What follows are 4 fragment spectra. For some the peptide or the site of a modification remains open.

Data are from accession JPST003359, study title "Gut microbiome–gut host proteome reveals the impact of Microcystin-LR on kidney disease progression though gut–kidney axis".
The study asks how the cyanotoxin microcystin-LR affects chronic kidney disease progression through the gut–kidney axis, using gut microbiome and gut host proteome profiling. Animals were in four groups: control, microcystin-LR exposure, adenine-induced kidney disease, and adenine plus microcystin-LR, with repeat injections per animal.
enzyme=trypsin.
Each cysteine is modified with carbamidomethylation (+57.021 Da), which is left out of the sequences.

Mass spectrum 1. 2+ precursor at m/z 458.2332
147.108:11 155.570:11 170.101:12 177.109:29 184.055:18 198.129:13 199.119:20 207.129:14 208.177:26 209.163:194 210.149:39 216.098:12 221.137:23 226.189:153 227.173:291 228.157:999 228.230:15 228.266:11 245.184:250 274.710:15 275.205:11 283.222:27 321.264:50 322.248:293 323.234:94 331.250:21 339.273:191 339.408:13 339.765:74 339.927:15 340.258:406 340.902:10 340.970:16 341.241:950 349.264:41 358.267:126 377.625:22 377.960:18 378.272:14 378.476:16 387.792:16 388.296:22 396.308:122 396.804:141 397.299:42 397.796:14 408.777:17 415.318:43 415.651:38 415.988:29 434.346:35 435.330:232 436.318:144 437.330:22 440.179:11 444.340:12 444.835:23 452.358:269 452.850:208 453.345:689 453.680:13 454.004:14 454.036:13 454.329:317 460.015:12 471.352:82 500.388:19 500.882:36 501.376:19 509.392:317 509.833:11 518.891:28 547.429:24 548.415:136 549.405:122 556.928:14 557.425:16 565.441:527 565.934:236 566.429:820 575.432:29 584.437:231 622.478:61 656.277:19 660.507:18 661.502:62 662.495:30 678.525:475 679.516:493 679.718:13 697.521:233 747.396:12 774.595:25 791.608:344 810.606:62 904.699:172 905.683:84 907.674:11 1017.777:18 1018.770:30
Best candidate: HQNFEIK (0.50)
Precursor neutral mass: 914.452 Da
Peak annotations: 656.277 is b5

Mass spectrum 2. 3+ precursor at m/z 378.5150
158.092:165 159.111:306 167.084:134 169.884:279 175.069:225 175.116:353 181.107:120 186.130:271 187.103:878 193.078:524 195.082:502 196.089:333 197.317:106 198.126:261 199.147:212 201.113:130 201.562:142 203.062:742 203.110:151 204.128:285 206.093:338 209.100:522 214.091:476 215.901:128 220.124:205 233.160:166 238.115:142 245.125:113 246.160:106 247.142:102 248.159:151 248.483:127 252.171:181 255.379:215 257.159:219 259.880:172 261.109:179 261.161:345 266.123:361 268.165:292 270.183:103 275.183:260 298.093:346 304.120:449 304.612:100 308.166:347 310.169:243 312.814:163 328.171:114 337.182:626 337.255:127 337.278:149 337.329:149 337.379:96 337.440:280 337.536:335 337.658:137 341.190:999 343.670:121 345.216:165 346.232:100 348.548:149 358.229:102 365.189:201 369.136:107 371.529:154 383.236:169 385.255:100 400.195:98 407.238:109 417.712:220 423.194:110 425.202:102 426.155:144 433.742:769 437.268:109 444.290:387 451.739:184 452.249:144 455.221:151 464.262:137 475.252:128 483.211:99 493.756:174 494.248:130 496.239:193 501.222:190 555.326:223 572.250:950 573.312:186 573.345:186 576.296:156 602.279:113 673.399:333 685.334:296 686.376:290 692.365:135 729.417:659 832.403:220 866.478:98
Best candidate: SDVFLACHGK (0.90)
Precursor error: -9.1 ppm
Precursor neutral mass: 1132.523 Da
Order taken from the database: S1-D2, G9-K10
Peak annotations: 341.190 is y3 | 572.250 is y5 | 187.103 is y2-17 | 203.062 is b2 | 685.334 is y6 | 204.128 is y2 | 175.069 is a2 | 832.403 is y7 | 501.222 is y4 | 483.211 is y4-18

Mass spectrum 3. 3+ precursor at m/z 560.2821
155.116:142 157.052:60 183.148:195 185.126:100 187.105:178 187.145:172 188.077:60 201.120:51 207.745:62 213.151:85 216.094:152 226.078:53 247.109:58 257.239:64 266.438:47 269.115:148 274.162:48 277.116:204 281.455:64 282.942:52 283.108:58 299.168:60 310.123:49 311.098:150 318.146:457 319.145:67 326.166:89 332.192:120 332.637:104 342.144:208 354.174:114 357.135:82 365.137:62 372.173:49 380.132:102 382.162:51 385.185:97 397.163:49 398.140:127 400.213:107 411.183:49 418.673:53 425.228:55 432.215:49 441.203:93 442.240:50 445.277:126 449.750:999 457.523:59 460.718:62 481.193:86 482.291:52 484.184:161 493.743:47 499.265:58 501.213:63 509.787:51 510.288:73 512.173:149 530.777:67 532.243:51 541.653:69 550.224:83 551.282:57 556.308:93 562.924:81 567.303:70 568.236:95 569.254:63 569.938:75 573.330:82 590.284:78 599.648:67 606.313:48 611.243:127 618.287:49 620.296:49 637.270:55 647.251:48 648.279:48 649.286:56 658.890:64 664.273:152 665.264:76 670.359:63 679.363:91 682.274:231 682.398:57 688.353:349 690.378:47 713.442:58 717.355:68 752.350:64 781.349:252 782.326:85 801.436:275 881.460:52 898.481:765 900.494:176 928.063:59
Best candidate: AVM(ox)YSNVPLDQLGQK (0.99)
Precursor error: -9.0 ppm
Precursor neutral mass: 1677.824 Da
Order taken from the database: A1-M3, Y4-S5, G13-K15
Peak annotations: 449.750 is y8(2+) | 898.481 is y8 | 318.146 is b3 | 688.353 is y6 | 801.436 is y7 | 781.349 is b7 | 682.274 is b6 | 664.273 is b6-18 | 512.173 is int(M(ox)YSN) | 445.277 is y4 | 332.192 is y3 | 568.236 is b5 | 556.308 is y10(2+) | 326.166 is int(PLD) | 550.224 is b5-18 | 573.330 is y5 | 665.264 is b6-17 | 717.355 is b7-64 | 670.359 is y6-18 | 299.168 is int(QLG) | 881.460 is y8-17 | 618.287 is b6-64

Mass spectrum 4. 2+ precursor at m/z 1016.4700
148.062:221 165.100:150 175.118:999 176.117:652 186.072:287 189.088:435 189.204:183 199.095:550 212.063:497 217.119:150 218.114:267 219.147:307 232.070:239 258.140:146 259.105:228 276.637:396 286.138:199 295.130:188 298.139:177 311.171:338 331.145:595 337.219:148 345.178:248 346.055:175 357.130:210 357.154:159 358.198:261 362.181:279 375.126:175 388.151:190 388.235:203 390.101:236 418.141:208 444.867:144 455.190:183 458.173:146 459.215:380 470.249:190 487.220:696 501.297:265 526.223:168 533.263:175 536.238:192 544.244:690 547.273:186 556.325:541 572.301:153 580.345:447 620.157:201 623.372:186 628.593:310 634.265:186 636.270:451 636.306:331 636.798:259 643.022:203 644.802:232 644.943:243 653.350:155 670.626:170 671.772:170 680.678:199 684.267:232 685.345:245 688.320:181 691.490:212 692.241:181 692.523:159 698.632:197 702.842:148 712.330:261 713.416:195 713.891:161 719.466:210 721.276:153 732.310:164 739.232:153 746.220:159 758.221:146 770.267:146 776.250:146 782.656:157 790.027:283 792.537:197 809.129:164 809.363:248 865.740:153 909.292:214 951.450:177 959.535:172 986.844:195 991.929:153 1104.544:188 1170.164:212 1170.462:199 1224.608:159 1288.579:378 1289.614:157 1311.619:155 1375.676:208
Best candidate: no confident match
Precursor neutral mass: 2030.925 Da